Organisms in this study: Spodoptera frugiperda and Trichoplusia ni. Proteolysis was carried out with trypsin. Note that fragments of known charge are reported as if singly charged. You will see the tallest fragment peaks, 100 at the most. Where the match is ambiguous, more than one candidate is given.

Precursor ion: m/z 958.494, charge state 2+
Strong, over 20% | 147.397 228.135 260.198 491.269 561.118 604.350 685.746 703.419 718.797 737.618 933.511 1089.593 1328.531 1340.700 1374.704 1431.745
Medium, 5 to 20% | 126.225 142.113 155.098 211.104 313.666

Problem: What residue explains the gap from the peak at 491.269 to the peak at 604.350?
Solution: The gap amounts to 113.081; the matching residue is leucine or isoleucine (L/I) at residue mass 113.084.

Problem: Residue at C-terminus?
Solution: Lysine, written K.

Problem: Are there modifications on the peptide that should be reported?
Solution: Modified: yes (carbamidomethylation on C17).

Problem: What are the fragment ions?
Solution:
260.198 → y2
491.269 → y4
604.350 → y5
703.419 → y6
933.511 → y8
1089.593 → y10
1431.745 → y14
228.135 → b2

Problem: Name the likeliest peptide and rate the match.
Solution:
#1 VQEGAGGDLGVTEVLAC[Carbamidomethyl]IK: 0.99